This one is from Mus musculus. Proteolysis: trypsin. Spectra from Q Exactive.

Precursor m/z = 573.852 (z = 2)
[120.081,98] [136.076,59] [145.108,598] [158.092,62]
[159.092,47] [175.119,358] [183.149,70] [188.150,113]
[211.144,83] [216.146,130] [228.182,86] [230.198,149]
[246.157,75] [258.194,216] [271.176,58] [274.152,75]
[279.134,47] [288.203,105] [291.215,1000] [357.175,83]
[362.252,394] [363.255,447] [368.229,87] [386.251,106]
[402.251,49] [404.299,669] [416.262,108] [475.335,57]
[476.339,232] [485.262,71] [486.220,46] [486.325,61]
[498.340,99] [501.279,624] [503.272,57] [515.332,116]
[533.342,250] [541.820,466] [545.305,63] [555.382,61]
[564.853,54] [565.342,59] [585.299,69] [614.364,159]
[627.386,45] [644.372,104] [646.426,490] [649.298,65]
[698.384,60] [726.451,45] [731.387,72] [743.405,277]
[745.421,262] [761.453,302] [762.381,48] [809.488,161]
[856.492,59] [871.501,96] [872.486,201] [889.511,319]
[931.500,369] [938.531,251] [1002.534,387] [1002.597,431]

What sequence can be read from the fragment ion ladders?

The precursor's neutral mass is 1145.689 Da, given m/z 573.852 and charge 2+.

y ions: C-terminus first, starting mass water plus a proton (19.018):
y1 291.215: +272.197 = K(+144.10)
y2 404.299: +113.084 = L/I
y3 533.342: +129.043 = E
y4 646.426: +113.084 = L/I
y5 761.453: +115.027 = D
y6 889.511: +128.058 = Q
From the final y ion to the whole peptide (MH+): 257.19 = L/I with the terminal +144.10

b series (read from the N-terminus; start 1.007, a proton):
b1 258.194: +257.187 = L/I with the terminal +144.10
b2 386.251: +128.057 = Q
b3 501.279: +115.028 = D
b4 614.364: +113.085 = L/I
b5 743.405: +129.041 = E
b6 856.492: +113.087 = L/I
Remaining mass between the last b ion and MH+ - H2O: 272.19 = K(+144.10)

matched_peptide = (+144.10)-LQDLELK(+144.10); calculated_mass = 1145.690 Da. Telling L from I takes more than these masses.

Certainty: 0.99
Annotation: y1 (291.22), y2 (404.30), y3 (533.34), y4 (646.43), y5 (761.45), y6 (889.51), b1 (258.19), b2 (386.25), b3 (501.28), b4 (614.36), b5 (743.41), b6 (856.49), y3-18 (515.33), y6-18 (871.50), y6-17 (872.49), a1 (230.20), precursor-18^2 (564.85), precursor-17^2 (565.34), internal QDL (357.18), internal QDLE (486.22), cleaved tag (145.11)